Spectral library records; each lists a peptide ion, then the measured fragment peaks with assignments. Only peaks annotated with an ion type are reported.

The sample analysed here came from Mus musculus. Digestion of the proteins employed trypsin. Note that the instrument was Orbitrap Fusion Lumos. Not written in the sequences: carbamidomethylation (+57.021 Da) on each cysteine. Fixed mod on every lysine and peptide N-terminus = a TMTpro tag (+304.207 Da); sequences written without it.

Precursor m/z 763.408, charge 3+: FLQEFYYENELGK
(120.081 338) immonium F
(136.076 540) immonium Y
(216.098 36) internal EN-CO
(226.082 90) internal EN-H2O
(244.093 77) internal EN
(265.118 53) internal YE-CO
(293.113 83) internal YE
(299.139 92) internal YY-CO
(305.215 163) intact tag
(327.134 26) internal YY
(355.125 26) internal ENE-H2O
(373.135 28) internal ENE
(407.156 31) internal YEN
(424.288 51) a1
(451.320 378) y1
(452.283 318) b1
(508.342 618) y2
(537.372 36) a2
(565.367 289) b2
(621.426 255) y3
(665.431 30) a3
(693.426 365) b3
(750.469 55) y4
(794.474 90) a4
(822.470 999) b4
(864.511 61) y5
(941.542 137) a5
(969.536 567) b5
(976.531 24) y6-NH3
(993.552 27) y6
(1104.604 67) a6
(1132.599 209) b6
Probability correct: 99%

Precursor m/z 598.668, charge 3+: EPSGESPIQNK
(298.178 28) internal SPI
(305.214 571) intact tag
(339.203 69) internal PIQ
(371.156 30) internal PSGE
(406.262 132) a1
(434.257 999) b1
(451.320 774) y1
(452.283 69) y5++
(458.188 32) internal PSGES
(531.310 39) b2
(548.337 75) y2-NH3
(565.363 526) y2
(590.346 38) a3
(618.343 277) b3
(657.354 47) b4-H2O
(675.363 231) b4
(675.410 175) y3-H2O
(676.395 282) y3-NH3
(693.421 336) y3
(776.411 99) a5
(804.406 418) b5
(806.505 80) y4
(863.443 100) a6
(873.427 442) b6-H2O
(891.437 413) b6
(903.557 23) y5
(1101.573 31) b8
Probability correct: 99%

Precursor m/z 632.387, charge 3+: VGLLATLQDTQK
(155.081 55) internal AT-H2O
(173.092 22) internal AT
(187.144 84) internal TL-CO
(197.128 19) internal TL-H2O
(199.071 19) internal DT-H2O
(212.103 21) internal TQ-H2O
(215.139 46) internal TL
(216.098 18) internal QD-CO
(217.082 18) internal DT
(230.113 33) internal TQ
(242.150 49) internal LQ
(244.093 64) internal QD
(305.214 196) intact tag
(327.130 50) internal QDT-H2O
(345.140 17) internal QDT
(357.177 29) internal LQD
(376.288 64) a1
(404.283 223) b1
(451.320 651) y1
(461.304 229) b2
(546.393 130) a3
(561.368 57) y2-H2O
(562.352 186) y2-NH3
(574.388 999) b3
(579.378 198) y2
(659.477 61) a4
(680.425 232) y3
(687.472 770) b4
(758.509 511) b5
(777.440 80) y4-H2O
(795.452 257) y4
(831.561 33) a6
(841.545 517) b6-H2O
(859.556 304) b6
(905.500 55) y5-H2O
(906.484 84) y5-NH3
(923.510 108) y5
(954.630 62) b7-H2O
(972.638 24) b7
(1036.592 16) y6
Probability correct: 99%

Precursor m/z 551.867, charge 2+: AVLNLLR
(112.087 16) immonium R-NH3
(158.092 51) y1-NH3
(175.119 422) y1
(271.176 96) y2-NH3
(288.201 60) y2
(305.214 107) intact tag
(348.256 22) a1
(376.251 99) b1
(384.260 25) y3-NH3
(401.287 30) y3
(447.325 20) a2
(475.320 256) b2
(498.303 52) y4-NH3
(515.330 37) y4
(588.404 126) b3
(611.387 15) y5-NH3
(628.414 34) y5
(674.450 19) a4
(702.447 340) b4
(727.481 46) y6
(787.535 30) a5
(815.530 115) b5
(1102.726 999) prec
Probability correct: 95%

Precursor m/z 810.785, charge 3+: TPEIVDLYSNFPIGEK
(120.080 284) immonium F
(136.075 364) immonium Y
(183.149 243) internal PI-CO
(201.123 56) internal DL-CO
(202.082 49) internal SN
(211.144 66) internal PI
(215.102 61) internal VD
(223.107 29) internal YS-CO
(227.102 67) internal PE
(229.118 42) internal DL
(234.123 31) internal NF-CO
(251.102 36) internal YS
(262.118 42) internal NF
(268.165 37) internal PIG
(305.214 207) intact tag
(328.186 87) internal IVD
(340.186 37) internal PEI
(349.151 32) internal SNF
(378.267 43) a1
(397.207 27) internal PIGE
(406.262 511) b1
(451.320 625) y1
(475.320 57) a2
(554.282 84) internal PEIVD
(562.351 31) y2-H2O
(580.362 136) y2
(604.363 82) a3
(619.371 28) y3-H2O
(632.357 936) b3
(637.384 654) y3
(717.447 63) a4
(727.428 53) b4-H2O
(745.441 918) b4
(750.467 194) y4
(829.510 30) y5-H2O
(844.509 398) b5
(847.521 770) y5
(941.523 45) b6-H2O
(959.536 999) b6
(994.589 64) y6
(1072.620 199) b7
(1235.682 52) b8
(1322.711 27) b9
Probability correct: 99%

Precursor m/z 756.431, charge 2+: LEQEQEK
(305.214 999) intact tag
(390.303 586) a1
(418.298 767) b1
(451.320 798) y1
(519.348 186) a2
(547.341 750) b2
(562.349 124) y2-H2O
(580.361 183) y2
(647.406 164) a3
(675.399 363) b3
(708.421 214) y3
(776.447 200) a4
(804.441 402) b4
(837.461 186) y4
(932.500 271) b5
(965.525 165) y5
(1033.542 120) a6
(1061.541 171) b6
(1094.566 101) y6
Probability correct: 99%